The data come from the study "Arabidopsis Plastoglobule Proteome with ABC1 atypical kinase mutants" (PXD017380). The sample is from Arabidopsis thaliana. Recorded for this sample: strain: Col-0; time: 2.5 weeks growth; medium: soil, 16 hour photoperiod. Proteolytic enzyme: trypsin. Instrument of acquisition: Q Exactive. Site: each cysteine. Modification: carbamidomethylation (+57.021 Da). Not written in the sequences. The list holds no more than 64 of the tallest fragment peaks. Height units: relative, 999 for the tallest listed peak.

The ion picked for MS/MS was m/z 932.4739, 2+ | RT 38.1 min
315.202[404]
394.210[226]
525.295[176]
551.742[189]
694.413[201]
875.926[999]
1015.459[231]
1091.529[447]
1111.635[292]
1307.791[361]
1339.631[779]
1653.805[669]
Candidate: LPGGSITFTCE(+14.02)SWVAPK
Reliability: very weak
Not ruled out: LPGGSLTFTCE(+14.02)SWVAPK, very weak
I/L variants: identical fragment masses.
Peak identities (first sequence):
  315.20 y3
  394.21 b5-H2O
  525.30 b6
  875.93 y16++
  1091.53 y9
  1339.63 y11
  1653.81 y15